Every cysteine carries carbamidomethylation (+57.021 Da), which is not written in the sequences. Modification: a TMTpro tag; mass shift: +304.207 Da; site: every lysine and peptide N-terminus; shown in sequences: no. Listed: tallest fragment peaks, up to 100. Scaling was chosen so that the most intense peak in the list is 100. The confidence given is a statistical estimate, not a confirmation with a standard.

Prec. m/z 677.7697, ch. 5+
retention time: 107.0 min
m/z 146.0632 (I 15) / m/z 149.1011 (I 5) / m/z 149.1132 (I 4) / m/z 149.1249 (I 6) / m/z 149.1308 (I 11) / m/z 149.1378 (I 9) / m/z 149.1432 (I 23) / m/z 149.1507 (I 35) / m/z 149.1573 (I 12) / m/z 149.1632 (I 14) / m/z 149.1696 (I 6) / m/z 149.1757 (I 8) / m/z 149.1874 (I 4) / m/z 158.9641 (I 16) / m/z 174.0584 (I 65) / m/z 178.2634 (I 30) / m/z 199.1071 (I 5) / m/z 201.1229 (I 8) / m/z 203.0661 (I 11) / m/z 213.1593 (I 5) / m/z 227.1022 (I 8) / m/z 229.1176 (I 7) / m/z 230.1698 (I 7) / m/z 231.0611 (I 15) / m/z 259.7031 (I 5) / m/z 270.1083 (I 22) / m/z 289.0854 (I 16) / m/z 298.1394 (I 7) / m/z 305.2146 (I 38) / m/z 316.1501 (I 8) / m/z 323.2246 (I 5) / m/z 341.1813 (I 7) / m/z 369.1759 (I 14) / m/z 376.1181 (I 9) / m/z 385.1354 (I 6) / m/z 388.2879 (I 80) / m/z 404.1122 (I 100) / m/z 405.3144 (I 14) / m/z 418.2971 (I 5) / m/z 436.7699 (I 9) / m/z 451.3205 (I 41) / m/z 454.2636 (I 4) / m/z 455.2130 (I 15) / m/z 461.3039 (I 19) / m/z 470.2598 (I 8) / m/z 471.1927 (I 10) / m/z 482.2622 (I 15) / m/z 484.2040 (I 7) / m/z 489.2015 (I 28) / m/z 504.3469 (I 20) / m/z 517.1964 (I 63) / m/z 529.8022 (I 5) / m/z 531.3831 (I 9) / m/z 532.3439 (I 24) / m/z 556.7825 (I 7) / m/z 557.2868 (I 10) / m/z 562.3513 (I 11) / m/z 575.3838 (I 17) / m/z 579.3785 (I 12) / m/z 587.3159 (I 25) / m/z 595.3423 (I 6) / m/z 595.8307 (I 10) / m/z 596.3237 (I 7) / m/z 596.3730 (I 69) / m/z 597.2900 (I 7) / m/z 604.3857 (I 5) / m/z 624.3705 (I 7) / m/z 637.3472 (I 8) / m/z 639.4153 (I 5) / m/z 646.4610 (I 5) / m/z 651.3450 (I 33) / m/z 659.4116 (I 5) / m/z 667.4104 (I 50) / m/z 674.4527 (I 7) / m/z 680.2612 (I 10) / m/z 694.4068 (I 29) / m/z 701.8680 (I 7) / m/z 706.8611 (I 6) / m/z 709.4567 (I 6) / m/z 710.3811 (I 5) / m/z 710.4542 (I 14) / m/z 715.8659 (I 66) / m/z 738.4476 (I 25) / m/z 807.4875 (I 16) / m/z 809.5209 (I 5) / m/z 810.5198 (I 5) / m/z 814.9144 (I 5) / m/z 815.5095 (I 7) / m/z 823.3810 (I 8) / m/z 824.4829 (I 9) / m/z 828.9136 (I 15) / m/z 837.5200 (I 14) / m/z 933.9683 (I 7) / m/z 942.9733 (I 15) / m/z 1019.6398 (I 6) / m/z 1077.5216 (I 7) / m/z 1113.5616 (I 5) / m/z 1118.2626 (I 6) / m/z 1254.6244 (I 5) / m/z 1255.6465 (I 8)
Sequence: ILFHGEGDQEPELDPGDVIIVLDQK
Reliability: very high, 99%
PTMs: only the fixed ones
Theoretical neutral mass: 3383.8110 Da
Explained intensity: 29%
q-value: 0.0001
Protein: DnaJ homolog subfamily A member 4 (Dnaja4, Q9JMC3)
Species: Mus musculus
Measured neutral mass: 3383.812 Da
Residues whose order the peaks leave open: F3-H4, E6-G7, P11-E12, L13-D14, P15-D17, V18-I19, I20-V21
Interpreted peaks: 270.1083 int(DPG), 305.2146 whole tag, 369.1759 int(PGDV), 385.1354 int(DPGD), 418.2971 b1, 436.7699 b5^2, 451.3205 y1, 455.2130 int(PELD), 482.2622 int(PGDVI), 484.2040 int(QEPE), 529.8022 b7^2, 531.3831 b2, 562.3513 y2-NH3, 579.3785 y2, 587.3159 b8^2, 595.3423 int(PGDVII), 651.3450 b9^2, 694.4068 y3, 706.8611 b10-H2O^2, 715.8659 b10^2, 807.4875 y4, 815.5095 b4, 828.9136 b12^2, 933.9683 b14-H2O^2, 942.9733 b14^2, 1019.6398 y6, 1077.5216 b17^2

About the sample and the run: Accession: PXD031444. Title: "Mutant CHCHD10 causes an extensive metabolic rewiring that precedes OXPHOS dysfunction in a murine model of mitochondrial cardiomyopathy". Origin (species): Mus musculus. Experimental condition: material: heart. Proteins were digested with trypsin. Note that the data were acquired on Orbitrap Fusion Lumos with HCD fragmentation.